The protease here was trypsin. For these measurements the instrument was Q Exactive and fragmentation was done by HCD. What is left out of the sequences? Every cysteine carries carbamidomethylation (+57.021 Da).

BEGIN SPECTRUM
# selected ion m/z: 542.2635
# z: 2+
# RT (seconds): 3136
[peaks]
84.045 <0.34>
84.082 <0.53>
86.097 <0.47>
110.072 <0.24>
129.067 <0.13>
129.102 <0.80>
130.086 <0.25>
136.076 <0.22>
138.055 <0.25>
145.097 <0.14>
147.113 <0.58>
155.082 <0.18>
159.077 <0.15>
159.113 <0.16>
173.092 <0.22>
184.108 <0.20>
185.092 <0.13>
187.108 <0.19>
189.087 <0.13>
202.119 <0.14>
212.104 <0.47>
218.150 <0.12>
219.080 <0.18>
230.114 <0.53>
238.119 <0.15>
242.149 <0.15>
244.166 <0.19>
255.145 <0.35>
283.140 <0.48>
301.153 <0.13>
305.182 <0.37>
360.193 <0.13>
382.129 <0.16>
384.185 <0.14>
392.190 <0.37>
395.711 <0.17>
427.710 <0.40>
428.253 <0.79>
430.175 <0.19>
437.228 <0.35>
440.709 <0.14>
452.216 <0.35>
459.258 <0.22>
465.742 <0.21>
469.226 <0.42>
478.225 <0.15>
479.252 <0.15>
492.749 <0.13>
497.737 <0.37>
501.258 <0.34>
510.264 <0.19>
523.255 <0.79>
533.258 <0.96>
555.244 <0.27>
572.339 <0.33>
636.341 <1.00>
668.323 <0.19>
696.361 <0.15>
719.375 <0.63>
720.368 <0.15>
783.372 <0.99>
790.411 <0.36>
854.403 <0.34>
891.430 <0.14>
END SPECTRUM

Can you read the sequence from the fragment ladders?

From precursor m/z 542.2635 and charge 2+, the neutral mass comes to 1082.512 Da.

y series | from C-terminus | start H2O + H+ (19.018):
y1 147.113: +128.095 = K
y2 218.150: +71.037 = A
y3 305.182: +87.032 = S
y4 452.216: +147.034 = M(+15.99)
y5 523.255: +71.039 = A
y6 636.341: +113.086 = L/I
y7 783.372: +147.031 = M(+15.99)
y8 854.403: +71.031 = A
Gap between the last y ion and the whole peptide (MH+): 229.12 = a gap that may be Q + T (this step gives no order)

In the b series, reading runs from the N-terminus and begins at a proton (1.007):
b? 129.067: +128.060 = a gap that may be Q, or A + G (this step gives no order)
b? 230.114: +101.047 = T
b? 301.153: +71.039 = A

Together the steps give (128.060 Da)TAM(ox)LAM(ox)SAK, with each open stretch written as its mass. L is written for L/I.

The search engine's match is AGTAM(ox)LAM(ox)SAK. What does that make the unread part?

- AG: calculated 128.059, observed 128.060
Peptide mass: 1082.510 Da (calculated).

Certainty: almost certain
What each peak is: {"imm K-NH3": 84.082, "imm L/I": 86.097, "b2": 129.067, "y1-H2O": 129.102, "y1-NH3": 130.086, "int. TA-CO": 145.097, "y1": 147.113, "int. TA-H2O": 155.082, "int. GT": 159.077, "int. TA": 173.092, "a3": 202.119, "b3-H2O": 212.104, "y2": 218.150, "int. AM(ox)": 219.080, "b3": 230.114, "b4-H2O": 283.140, "b4": 301.153, "y3": 305.182, "y7-CH4SO^2": 360.193, "b5-CH4SO": 384.185, "y7^2": 392.190, "y8-CH4SO^2": 395.711, "y8^2": 427.710, "b5-H2O": 430.175, "y4": 452.216, "y5-CH4SO": 459.258, "y9-H2O^2": 469.226, "y9^2": 478.225, "y10-H2O^2": 497.737, "precursor-CH4SO^2": 510.264, "y5": 523.255, "precursor-H2O^2": 533.258, "y6-CH4SO": 572.339, "y6": 636.341, "y7-CH4SO": 719.375, "y7": 783.372, "y8-CH4SO": 790.411, "y8": 854.403}